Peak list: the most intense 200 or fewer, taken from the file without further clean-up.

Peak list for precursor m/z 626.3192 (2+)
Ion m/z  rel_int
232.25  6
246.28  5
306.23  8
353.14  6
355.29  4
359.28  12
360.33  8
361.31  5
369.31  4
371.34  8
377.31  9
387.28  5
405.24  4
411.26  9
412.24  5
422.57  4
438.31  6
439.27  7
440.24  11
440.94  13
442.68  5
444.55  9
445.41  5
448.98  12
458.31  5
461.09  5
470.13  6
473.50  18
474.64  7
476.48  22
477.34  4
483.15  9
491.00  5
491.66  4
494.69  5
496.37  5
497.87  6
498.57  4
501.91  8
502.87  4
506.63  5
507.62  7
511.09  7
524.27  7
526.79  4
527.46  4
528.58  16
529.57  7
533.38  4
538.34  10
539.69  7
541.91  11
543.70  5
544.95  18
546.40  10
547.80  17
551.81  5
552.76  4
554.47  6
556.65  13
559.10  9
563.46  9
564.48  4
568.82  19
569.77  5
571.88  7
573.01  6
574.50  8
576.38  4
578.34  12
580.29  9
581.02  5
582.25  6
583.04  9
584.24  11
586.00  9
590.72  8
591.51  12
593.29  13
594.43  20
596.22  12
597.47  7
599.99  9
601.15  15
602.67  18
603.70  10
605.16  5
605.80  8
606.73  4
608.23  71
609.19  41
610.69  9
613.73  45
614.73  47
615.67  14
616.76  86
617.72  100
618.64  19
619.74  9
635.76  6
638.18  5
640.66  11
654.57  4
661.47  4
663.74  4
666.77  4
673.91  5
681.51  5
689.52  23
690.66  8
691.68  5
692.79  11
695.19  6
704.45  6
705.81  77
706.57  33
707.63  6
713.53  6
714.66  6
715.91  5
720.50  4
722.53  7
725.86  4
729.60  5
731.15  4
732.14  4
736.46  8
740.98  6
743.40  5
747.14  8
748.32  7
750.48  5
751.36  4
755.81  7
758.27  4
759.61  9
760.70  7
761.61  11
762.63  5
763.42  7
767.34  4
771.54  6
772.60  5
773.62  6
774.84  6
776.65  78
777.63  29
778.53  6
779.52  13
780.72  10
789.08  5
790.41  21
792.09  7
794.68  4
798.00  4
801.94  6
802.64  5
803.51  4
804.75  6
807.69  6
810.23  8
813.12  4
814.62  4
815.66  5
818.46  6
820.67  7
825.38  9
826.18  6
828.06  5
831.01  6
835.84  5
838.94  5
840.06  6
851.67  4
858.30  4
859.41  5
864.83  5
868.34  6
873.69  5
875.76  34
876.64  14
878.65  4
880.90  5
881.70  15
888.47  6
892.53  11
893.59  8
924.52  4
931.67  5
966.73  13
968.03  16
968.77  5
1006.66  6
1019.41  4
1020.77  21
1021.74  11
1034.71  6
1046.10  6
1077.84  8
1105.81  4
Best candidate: SAFAVSSEIQGR (99%)
Calculated mass: 1250.6255 Da | Mass error: -1.3 ppm | Share of listed intensity explained: 22% | Bond coverage: 8 of 11 | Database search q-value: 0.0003 | Observed mass: 1250.624 Da | Residues whose order the peaks leave open: A2-A4, I9-Q10
Assignments: b_4 = 377.31, y_4 = 473.50, y_4 isotope = 474.64, b_5 = 476.48, b_5 isotope = 477.34, b_6 = 563.46, b_6 isotope = 564.48, y_11++ = 583.04, y_5 = 602.67, precursor-H2O++ = 617.72, y_6 = 689.52, y_6 isotope = 690.66, y_7-NH3 = 759.61, b_8-H2O = 761.61, b_8-H2O isotope = 762.63, y_7 = 776.65, y_7 isotope = 777.63, b_8 = 779.52, y_8 = 875.76, y_8 isotope = 876.64, b_10 = 1020.77, b_10 isotope = 1021.74, b_11 = 1077.84

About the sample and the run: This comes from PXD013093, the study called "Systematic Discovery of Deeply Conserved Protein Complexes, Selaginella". The sample was taken from Selaginella moellendorffii. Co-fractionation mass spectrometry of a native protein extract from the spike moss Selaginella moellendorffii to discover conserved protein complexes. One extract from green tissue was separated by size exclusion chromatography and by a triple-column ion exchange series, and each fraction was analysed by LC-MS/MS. Recorded for this sample: run type: fraction series; material: green tissue; extract: native protein extract, size exclusion chromatography; fraction: SEC fraction 30. The proteins underwent trypsin digestion. The instrument was Orbitrap Fusion Lumos. Fragment tolerance: 0.5 m/z.